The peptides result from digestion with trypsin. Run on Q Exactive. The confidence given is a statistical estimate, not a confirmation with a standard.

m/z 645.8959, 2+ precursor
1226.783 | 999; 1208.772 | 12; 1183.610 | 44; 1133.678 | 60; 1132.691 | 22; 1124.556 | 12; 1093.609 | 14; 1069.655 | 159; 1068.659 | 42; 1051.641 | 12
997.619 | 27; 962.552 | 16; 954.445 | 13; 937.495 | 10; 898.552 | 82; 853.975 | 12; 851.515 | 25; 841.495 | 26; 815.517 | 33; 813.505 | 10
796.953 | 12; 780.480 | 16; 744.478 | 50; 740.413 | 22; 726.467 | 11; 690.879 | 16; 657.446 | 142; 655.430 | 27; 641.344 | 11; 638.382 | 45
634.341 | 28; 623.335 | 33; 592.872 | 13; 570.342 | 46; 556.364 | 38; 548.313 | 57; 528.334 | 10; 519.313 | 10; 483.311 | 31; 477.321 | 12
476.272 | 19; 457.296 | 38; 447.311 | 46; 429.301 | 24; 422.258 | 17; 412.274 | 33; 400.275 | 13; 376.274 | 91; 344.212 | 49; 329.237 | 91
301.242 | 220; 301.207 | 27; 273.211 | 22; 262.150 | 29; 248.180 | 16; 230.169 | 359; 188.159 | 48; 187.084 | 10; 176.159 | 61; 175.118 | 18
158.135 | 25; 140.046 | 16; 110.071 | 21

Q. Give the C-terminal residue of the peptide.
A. It is lysine (K).

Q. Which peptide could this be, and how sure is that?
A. {"[TMT6plex]-VM[Oxidation]ASPLAK[TMT6plex]": "99%"}

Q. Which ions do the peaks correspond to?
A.
- intact tag, 230.169
- a1, 301.242
- b1, 329.237
- y1, 376.274
- b2-CH4SO, 412.274
- y2-H2O, 429.301
- y2, 447.311
- b2, 476.272
- b3-CH4SO, 483.311
- a3, 519.313
- b4-CH4SO, 570.342
- b4, 634.341
- y4, 657.446
- y5-H2O, 726.467
- y5, 744.478
- b6-CH4SO, 780.480
- y6, 815.517
- b7-CH4SO, 851.515
- y7-CH4SO, 898.552
- y7, 962.552

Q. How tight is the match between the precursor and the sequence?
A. theoretical_mz=645.8964; error=-0.8 ppm.

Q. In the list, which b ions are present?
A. b1, b2 and b4.

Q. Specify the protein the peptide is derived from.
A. Acetyltransferase component of pyruvate dehydrogenase complex (NEMVEDRAFT_v1g227398, A7SQK2), residues 129 to 136.